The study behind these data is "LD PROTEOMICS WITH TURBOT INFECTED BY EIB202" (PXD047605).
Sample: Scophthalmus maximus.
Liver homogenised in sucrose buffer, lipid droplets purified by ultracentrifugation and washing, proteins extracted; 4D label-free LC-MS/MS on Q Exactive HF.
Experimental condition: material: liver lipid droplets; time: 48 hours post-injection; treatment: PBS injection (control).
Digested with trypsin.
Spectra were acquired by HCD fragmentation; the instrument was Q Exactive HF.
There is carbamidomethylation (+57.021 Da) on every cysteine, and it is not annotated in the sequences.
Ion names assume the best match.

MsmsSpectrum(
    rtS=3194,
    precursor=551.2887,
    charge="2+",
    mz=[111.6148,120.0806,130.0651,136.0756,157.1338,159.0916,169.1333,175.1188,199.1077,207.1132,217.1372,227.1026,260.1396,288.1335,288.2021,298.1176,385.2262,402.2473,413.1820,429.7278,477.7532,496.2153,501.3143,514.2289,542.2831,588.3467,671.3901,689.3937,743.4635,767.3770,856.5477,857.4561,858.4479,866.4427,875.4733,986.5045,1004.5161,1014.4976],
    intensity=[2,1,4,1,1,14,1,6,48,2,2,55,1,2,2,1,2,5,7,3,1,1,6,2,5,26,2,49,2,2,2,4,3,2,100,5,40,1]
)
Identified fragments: y1 at 175.1188; y2 at 288.2021; y3 at 402.2473; y4 at 501.3143; y5 at 588.3467; y6 at 689.3937; y7 at 875.4733; y8 at 1004.5161; b2 at 227.1026; b3 at 413.1820; b4 at 514.2289; y6-18 at 671.3901; y7-18 at 857.4561; y7-17 at 858.4479; y7-17^2 at 429.7278; y8-18 at 986.5045; b4-18 at 496.2153; a2 at 199.1077; precursor-18^2 at 542.2831; WT-28 internal at 260.1396; WT internal at 288.1335; W immonium at 159.0916
Top hit: PEWTSVNLR (prob. 0.99)
Theoretical neutral mass: 1100.5615 Da
Error: +1.3 ppm
Intensity explained: 94%
Cleavages seen: 8 of 8
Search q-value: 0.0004
Observed mass: 1100.563 Da
Peptide ends: one end was not made by the enzyme
Order taken from the database: none